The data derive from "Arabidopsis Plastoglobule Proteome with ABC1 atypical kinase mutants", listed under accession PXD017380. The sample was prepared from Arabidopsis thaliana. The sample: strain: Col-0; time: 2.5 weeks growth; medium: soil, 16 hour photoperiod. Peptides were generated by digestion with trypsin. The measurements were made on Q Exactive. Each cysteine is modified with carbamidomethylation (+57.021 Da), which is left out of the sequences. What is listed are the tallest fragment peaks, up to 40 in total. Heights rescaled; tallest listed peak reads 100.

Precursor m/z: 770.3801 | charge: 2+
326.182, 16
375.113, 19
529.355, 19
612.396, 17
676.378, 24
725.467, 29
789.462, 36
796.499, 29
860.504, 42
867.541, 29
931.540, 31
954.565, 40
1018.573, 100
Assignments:
375.11,b4+
529.36,y5+
676.38,y6+
725.47,y7-CH4SO+
789.46,y7+
796.50,y8-CH4SO+
860.50,y8+
867.54,y9-CH4SO+
931.54,y9+
1018.57,y10+
Proposed sequence: DGSDFSAAIM[Oxidation]GALLR, confident, 99%
Mods: oxidation on M10
Molecular formula: C65H106N18O23S
Theoretical neutral mass: 1538.7399 Da
Precursor error: +3.7 ppm
Intensity explained: 83%
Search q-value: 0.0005
Order not shown by the fragments: D1-D4, G11-R15